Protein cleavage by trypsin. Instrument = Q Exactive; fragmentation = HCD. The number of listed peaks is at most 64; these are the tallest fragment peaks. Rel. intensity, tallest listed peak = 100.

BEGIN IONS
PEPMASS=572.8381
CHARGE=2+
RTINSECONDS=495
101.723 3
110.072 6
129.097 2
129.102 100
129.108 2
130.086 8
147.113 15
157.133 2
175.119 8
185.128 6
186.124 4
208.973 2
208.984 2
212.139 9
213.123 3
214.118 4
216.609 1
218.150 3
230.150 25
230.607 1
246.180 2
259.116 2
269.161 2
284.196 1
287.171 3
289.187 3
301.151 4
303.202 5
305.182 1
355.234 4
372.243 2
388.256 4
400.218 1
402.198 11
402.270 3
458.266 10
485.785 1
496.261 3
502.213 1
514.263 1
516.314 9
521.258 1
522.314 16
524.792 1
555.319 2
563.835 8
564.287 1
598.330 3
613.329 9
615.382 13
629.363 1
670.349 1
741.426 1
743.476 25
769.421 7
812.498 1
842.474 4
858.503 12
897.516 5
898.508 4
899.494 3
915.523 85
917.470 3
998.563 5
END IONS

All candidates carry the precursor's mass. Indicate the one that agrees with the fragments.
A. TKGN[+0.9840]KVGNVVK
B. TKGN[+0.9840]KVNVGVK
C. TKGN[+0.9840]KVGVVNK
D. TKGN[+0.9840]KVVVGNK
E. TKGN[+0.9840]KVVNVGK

TKGN[+0.9840]KVNVGVK, option B. Matched fragment ions of the b and y series: 16 for A, 19 for B, 14 for C, 14 for D and 16 for E.

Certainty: 0.99
Fragment annotation:
y(1)-H2O: 129.10
y(9): 915.52
y(7): 743.48
b(2): 230.15
y(10)²⁺: 522.31
y(1): 147.11
y(6): 615.38
y(8): 858.50
b(4): 402.20
y(9)²⁺: 458.27
b(2)-H2O: 212.14
y(5): 516.31
y(1)-NH3: 130.09
prec-H2O²⁺: 563.84
b(10): 998.56
y(3): 303.20
int(VN): 214.12
int(KGN[+0.9840]): 301.15
int(KG): 186.12
b(8): 842.47
b(9): 899.49
b(3): 287.17
y(4): 402.27
b(2)-NH3: 213.12
b(3)-H2O: 269.16
y(7)²⁺: 372.24
y(2): 246.18
int(GN[+0.9840]KV): 400.22
b(6): 629.36